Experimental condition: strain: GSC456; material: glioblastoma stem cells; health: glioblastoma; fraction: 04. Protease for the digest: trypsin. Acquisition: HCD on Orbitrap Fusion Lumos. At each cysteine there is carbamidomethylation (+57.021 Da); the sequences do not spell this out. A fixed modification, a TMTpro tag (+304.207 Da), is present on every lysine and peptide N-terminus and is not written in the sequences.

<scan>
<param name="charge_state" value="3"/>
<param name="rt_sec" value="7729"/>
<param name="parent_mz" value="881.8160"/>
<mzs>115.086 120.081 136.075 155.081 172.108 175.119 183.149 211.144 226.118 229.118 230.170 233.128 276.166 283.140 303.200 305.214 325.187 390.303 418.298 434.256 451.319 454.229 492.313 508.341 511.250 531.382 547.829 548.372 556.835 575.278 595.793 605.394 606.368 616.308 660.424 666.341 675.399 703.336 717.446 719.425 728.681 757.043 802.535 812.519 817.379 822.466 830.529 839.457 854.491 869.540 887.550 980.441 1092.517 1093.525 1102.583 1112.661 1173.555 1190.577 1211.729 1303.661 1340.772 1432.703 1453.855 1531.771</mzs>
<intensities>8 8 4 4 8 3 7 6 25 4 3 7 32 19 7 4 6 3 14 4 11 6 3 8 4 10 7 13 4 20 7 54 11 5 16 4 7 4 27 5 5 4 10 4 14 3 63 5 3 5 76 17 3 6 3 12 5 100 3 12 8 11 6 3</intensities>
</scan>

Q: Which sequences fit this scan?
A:
1. ILEGLGPQVELPLYNQPSDTR	confident, 99%

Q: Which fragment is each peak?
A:
- 175.119: y(1)
- 276.166: y(2)
- 575.278: y(5)
- 703.336: y(6)
- 817.379: y(7)
- 980.441: y(8)
- 1093.525: y(9)
- 1190.577: y(10)
- 595.793: y(10)(2+)
- 1303.661: y(11)
- 1432.703: y(12)
- 1531.771: y(13)
- 418.298: b(1)
- 531.382: b(2)
- 660.424: b(3)
- 717.446: b(4)
- 830.529: b(5)
- 887.550: b(6)
- 1112.661: b(8)
- 1211.729: b(9)
- 1340.772: b(10)
- 1453.855: b(11)
- 1173.555: y(10)-NH3
- 812.519: b(5)-H2O
- 869.540: b(6)-H2O
- 390.303: a(1)
- 802.535: a(5)
- 155.081: int. GP
- 183.149: int. LP-CO
- 211.144: int. LP
- 226.118: int. PQ
- 229.118: int. VE
- 283.140: int. GPQ
- 325.187: int. PQV
- 454.229: int. PQVE
- 616.308: int. PLYNQ
- 136.075: imm Y
- 305.214: intact tag